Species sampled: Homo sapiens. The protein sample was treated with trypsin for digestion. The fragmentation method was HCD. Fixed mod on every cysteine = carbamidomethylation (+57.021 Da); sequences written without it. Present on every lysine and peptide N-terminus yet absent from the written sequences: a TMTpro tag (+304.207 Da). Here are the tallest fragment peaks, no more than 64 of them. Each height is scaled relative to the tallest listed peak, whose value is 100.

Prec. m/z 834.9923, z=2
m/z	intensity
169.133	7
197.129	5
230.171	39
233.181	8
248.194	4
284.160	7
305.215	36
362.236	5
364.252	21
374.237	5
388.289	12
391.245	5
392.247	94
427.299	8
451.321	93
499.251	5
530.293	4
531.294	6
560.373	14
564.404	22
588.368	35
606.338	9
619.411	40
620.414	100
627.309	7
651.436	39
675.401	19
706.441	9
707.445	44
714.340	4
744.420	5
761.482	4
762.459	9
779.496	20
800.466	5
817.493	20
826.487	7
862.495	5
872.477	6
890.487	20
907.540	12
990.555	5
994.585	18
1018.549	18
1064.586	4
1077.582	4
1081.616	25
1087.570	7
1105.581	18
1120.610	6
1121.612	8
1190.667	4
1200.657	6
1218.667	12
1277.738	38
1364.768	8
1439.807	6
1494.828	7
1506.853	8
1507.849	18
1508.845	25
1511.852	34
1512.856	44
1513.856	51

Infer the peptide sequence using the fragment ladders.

The precursor sits at m/z 834.9923 with charge 2+, so the neutral mass is 1667.970 Da.

From the C-terminus, the y series, with water plus one proton (19.018) as its origin:
y1 451.321: +432.303 = K(+304.21)
y2 564.404: +113.083 = L/I
y3 651.436: +87.032 = S
y4 779.496: +128.060 = Q
y6 994.585: +215.089 = possibly N + T, or Q + S
y7 1081.616: +87.031 = S
y9 1277.738: +196.122 = possibly P + V
Interval from the last y ion to the full peptide (MH+): 391.24 = S with the terminal +304.21

b ladder, starting at 1.007 for a proton, read from the N-terminus:
b1 392.247: +391.240 = S with the terminal +304.21
b3 588.368: +196.121 = possibly P + V
b4 675.401: +87.033 = S
b6 890.487: +215.086 = possibly N + T, or Q + S
b7 1018.549: +128.062 = Q
b8 1105.581: +87.032 = S
b9 1218.667: +113.086 = L/I
Going from the last b ion to the whole peptide (MH+ minus water): 432.30 = K(+304.21)

Partial sequence: S[196.121]S[215.086]QSLK. Each L may be isoleucine.

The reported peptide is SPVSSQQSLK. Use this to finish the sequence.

- PV: calculated 196.121, observed 196.121
- SQ: calculated 215.091, observed 215.086
Its calculated mass is 1667.970 Da, and the precursor gives 1667.970.

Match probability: 0.99
Annotation:
169.133	internal-PV-CO
197.129	internal-PV
284.160	internal-PVS
305.215	intact tag
364.252	a1+
392.247	b1+
451.321	y1+
499.251	internal-PVSSQ
560.373	a3+
564.404	y2+
588.368	b3+
627.309	internal-PVSSQQ
651.436	y3+
675.401	b4+
744.420	b5-H2O+
761.482	y4-H2O+
779.496	y4+
826.487	precursor-NH3++
862.495	a6+
872.477	b6-H2O+
890.487	b6+
990.555	a7+
994.585	y6+
1018.549	b7+
1064.586	y7-NH3+
1077.582	a8+
1081.616	y7+
1087.570	b8-H2O+
1105.581	b8+
1190.667	a9+
1200.657	b9-H2O+
1218.667	b9+
1277.738	y9+